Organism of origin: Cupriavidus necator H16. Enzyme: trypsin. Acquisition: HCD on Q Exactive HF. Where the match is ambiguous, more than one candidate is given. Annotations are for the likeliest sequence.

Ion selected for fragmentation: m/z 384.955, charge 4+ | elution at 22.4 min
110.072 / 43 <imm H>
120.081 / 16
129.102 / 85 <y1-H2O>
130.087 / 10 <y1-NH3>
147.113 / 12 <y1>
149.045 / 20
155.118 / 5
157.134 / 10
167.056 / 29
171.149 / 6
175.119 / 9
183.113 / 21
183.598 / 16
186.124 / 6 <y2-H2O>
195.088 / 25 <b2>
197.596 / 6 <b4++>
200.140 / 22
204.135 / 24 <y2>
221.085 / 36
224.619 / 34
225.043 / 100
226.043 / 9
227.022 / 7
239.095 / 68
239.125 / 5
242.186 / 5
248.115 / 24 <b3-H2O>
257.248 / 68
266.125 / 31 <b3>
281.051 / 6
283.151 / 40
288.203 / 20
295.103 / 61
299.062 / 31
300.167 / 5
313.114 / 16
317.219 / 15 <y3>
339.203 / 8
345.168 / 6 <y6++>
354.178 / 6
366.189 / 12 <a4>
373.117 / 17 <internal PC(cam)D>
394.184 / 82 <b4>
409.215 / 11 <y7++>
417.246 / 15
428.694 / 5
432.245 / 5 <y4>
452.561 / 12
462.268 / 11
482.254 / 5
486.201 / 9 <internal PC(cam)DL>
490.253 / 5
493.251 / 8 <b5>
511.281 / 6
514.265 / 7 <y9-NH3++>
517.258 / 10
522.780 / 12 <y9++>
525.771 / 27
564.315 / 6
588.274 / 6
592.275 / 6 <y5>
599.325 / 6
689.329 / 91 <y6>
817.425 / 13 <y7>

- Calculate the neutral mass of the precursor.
  Using (m/z − 1.00728) × 4, the mass is 1535.791 Da.

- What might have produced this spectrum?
  HGAQVNLKPC(cam)DLGK
Reliability: 0.99
Competing matches: none close